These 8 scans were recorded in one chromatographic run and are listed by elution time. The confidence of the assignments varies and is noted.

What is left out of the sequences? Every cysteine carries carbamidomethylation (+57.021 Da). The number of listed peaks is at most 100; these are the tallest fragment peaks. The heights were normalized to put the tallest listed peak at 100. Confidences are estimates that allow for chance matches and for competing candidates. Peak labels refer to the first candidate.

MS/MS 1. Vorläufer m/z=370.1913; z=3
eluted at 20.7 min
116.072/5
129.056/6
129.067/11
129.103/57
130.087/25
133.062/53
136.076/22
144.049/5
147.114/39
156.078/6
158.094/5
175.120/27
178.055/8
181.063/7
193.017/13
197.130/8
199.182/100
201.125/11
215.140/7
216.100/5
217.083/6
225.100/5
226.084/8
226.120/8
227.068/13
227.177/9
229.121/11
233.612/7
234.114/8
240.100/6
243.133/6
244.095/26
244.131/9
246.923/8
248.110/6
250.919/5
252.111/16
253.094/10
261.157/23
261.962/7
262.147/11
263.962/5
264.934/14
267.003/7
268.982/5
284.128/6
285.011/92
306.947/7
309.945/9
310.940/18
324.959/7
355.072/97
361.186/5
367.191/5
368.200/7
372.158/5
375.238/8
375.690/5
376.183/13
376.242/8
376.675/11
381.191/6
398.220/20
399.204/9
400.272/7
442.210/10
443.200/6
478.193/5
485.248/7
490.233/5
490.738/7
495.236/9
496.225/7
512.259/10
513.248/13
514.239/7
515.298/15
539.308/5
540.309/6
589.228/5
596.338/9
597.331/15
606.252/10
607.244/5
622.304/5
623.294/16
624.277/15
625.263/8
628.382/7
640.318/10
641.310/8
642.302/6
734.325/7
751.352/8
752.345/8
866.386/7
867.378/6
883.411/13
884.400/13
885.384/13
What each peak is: no assignments
Peptide matches: no reliable match
Measured neutral mass: 1107.552 Da

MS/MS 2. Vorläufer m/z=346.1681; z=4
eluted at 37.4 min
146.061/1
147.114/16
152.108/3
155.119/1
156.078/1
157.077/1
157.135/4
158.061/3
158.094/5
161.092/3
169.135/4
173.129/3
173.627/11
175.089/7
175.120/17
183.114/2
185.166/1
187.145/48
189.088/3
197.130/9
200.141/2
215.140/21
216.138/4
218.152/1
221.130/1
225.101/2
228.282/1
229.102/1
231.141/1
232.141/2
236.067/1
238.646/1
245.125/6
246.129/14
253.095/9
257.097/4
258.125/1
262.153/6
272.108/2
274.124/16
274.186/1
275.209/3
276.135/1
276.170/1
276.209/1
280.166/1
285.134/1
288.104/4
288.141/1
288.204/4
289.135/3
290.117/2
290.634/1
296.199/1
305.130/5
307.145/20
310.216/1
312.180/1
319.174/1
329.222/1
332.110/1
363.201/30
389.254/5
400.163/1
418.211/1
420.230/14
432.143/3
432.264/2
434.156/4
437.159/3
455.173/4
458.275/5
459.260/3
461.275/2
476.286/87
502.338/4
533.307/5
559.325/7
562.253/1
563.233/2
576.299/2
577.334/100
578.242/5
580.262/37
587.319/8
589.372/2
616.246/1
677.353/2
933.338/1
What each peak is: no assignments
Peptide matches: unidentified
Measured neutral mass: 1380.643 Da

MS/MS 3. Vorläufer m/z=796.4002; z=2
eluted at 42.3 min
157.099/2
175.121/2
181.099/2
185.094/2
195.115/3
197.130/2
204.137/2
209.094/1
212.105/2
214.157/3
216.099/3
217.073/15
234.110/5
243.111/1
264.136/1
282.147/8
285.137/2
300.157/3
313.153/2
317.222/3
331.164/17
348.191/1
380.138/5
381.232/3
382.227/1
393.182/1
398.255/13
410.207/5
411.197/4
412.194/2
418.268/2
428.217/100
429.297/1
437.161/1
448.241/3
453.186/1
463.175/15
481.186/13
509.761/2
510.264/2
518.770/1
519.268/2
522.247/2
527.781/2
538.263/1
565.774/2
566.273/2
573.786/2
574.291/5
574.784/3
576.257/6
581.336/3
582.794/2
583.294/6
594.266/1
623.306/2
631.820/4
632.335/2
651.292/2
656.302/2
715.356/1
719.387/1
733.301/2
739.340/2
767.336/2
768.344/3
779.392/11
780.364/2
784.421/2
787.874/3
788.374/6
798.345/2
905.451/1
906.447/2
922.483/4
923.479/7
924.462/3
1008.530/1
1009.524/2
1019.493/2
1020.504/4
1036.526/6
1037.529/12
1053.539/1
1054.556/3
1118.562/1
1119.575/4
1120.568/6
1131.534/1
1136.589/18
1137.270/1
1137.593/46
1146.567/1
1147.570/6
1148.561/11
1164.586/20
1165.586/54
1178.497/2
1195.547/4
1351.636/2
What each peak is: a(2) 214.157; y(2)-18 216.099; y(2) 234.110; int. PPS-18 264.136; int. PPS 282.147; y(3)-18 313.153; y(3) 331.164; b(3)-17 381.232; b(3) 398.255; y(4)-18 410.207; y(4) 428.217; b(10)-18^2 509.761; b(10)-18^2 M+1 510.264; b(10)^2 518.770; y(5)-18 538.263; b(11)-18^2 573.786; b(11)^2 582.794; b(7)-17 719.387; b(9)-17 905.451; b(9) 922.483; a(10) 1008.530; b(10)-17 1019.493; b(10) 1036.526; a(11) 1136.589; b(11)-18 1146.567; b(11) 1164.586
Peptide matches:
- QLRPPGSGENQPPSQ (confidence 90%)
Chemical formula: C66H106N22O24
Protein: SGTA homodimerisation domain-containing protein (A0A8R2DLT3)
Location: 271-285
Measured neutral mass: 1590.786 Da

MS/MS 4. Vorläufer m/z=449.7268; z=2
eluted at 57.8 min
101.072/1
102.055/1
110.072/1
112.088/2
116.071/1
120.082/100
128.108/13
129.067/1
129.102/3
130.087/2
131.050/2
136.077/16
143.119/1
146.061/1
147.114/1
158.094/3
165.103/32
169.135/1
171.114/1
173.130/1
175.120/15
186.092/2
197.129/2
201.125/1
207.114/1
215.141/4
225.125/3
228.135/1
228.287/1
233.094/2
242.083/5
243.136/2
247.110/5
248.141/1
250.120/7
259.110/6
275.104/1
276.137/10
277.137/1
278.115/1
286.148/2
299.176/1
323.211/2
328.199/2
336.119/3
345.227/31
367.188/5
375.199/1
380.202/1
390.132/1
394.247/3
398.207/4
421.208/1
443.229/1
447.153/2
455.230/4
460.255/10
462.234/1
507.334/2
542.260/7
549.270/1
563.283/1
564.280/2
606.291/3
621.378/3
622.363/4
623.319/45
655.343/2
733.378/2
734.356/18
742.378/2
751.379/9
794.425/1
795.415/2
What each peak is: imm. Q 101.072; imm. R-17 112.088; imm. F 120.082; imm. Y 136.077; int. GL-28 143.119; y(1)-17 158.094; int. GL 171.114; y(1) 175.120; a(2) 248.141; b(2)-17 259.110; b(2) 276.137; y(3)-17 328.199; int. YDG 336.119; y(3) 345.227; y(6)-18^2 367.188; y(4)-17 443.229; y(4) 460.255; y(5)-17 606.291; y(5) 623.319; y(6)-17 734.356; y(6) 751.379
Peptide matches:
- FQYDGLR (confidence 95%)
Chemical formula: C41H59N11O12
Measured neutral mass: 897.439 Da

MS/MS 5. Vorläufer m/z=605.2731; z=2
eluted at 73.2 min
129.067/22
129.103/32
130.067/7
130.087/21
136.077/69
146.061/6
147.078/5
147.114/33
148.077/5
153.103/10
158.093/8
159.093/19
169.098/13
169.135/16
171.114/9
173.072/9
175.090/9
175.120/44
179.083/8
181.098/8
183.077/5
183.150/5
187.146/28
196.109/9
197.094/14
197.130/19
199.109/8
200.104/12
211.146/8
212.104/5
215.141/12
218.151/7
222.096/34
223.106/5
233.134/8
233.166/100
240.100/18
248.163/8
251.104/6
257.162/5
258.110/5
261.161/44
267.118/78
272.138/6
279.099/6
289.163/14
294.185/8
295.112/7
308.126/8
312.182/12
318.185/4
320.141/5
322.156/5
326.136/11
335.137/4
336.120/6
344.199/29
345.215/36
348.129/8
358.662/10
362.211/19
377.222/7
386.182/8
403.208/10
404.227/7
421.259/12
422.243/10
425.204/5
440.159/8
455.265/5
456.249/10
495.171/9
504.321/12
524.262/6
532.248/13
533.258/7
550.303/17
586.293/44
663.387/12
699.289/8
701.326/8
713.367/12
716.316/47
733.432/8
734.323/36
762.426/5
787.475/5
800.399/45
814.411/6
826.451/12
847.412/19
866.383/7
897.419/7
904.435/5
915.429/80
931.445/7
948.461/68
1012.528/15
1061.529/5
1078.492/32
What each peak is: imm. Y 136.077; y(1)-17 158.093; y(1) 175.120; y(2)-17 257.162; a(2) 267.118; b(2) 295.112; y(3) 421.259; y(4) 550.303; y(5) 713.367; y(6) 800.399; y(7)-18 897.419; y(7) 915.429; y(8) 1078.492
Peptide matches:
- MYDSYEFVR (confidence 90%)
Chemical formula: C55H76N12O17S
Measured neutral mass: 1208.532 Da

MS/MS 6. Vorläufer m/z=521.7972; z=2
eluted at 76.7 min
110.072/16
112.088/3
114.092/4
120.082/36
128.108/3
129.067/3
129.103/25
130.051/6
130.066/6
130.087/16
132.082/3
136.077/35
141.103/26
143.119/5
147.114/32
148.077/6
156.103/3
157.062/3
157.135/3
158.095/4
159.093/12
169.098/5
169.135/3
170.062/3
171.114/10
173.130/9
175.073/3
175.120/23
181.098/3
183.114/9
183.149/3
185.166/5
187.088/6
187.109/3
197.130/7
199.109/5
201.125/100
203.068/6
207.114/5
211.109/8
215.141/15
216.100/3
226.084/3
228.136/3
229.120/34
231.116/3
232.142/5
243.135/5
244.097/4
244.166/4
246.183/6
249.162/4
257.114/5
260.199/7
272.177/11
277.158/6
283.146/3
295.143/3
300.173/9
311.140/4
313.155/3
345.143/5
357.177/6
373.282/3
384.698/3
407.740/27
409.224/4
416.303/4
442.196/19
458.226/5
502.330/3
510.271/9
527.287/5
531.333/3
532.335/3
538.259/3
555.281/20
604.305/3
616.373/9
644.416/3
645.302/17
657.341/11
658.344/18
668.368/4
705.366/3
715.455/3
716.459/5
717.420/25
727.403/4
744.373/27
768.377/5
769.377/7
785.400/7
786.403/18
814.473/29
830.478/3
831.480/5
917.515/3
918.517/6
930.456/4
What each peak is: y(1)-18 129.103; y(1)-17 130.087; y(1) 147.114; a(2) 201.125; b(2)-18 211.109; b(2) 229.120; y(2) 260.199; int. PTN-18 295.143; y(5)-17^2 300.173; int. PTN 313.155; int. TNE 345.143; int. NEL 357.177; y(3) 373.282; y(7)^2 407.740; int. PTNE 442.196; int. TNEL 458.226; y(4) 502.330; int. PTNEL 555.281; y(5) 616.373; int. PTNELI 668.368; y(6) 717.420; y(7) 814.473
Peptide matches:
- DLPTNELIK (confidence 95%)
Chemical formula: C46H79N11O16
Protein: Carboxylic ester hydrolase (A0A8R2AXK6)
Location: 258-266
Measured neutral mass: 1041.580 Da

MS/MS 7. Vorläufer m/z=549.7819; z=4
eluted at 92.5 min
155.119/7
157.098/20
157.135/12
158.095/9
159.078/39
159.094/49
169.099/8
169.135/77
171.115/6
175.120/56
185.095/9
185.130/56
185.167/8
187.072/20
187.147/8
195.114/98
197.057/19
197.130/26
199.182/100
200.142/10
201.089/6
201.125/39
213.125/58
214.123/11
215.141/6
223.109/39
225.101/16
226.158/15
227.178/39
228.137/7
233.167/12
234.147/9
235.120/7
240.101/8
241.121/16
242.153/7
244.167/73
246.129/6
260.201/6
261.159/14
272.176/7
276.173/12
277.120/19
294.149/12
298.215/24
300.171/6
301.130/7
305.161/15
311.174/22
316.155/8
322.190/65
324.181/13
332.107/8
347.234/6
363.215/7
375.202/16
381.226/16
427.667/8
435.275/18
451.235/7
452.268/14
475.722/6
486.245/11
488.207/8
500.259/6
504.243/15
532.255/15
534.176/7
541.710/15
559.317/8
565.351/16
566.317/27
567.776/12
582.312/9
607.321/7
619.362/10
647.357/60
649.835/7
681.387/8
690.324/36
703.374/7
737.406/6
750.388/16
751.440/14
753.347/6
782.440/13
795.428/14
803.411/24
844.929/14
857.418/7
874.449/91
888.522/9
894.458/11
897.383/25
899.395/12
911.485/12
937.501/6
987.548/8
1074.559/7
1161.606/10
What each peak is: no assignments
Peptide matches: not identified
Measured neutral mass: 2195.098 Da

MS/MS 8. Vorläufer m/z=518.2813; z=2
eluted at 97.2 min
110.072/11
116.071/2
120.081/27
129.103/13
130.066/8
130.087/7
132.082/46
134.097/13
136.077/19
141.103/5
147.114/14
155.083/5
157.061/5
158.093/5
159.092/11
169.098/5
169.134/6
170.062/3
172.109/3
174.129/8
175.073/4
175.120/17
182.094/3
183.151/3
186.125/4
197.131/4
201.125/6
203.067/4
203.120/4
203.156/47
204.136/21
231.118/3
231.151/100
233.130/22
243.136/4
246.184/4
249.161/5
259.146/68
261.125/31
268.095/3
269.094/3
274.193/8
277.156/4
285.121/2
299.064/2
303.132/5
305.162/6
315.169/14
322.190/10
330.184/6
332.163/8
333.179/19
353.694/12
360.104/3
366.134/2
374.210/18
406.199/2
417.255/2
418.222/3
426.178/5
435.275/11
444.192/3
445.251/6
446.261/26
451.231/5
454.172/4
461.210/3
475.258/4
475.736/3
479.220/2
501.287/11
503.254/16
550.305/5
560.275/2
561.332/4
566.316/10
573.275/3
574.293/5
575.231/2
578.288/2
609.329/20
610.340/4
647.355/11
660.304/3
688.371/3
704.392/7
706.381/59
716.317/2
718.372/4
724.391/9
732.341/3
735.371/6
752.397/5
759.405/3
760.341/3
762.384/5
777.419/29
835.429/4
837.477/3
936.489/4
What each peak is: no assignments
Peptide matches: unassigned
Measured neutral mass: 1034.548 Da

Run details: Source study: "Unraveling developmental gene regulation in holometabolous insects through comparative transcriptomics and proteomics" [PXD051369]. The biological source of the sample is Bombyx mori. Developmental time course of the silkworm Bombyx mori covering egg, larval, pupal and adult stages, profiled by paired proteomics and 3' RNA-seq from the same whole-animal samples. Five pooled replicates per timepoint were measured by label-free single-shot proteomics to characterise stage-specific protein dynamics and compare them with transcripts and with Drosophila melanogaster. Recorded for this sample: material: whole animal; time: egg, freshly laid (white); stage: egg. Proteolysis was carried out with trypsin. Recorded with HCD fragmentation (instrument: Orbitrap Exploris 480).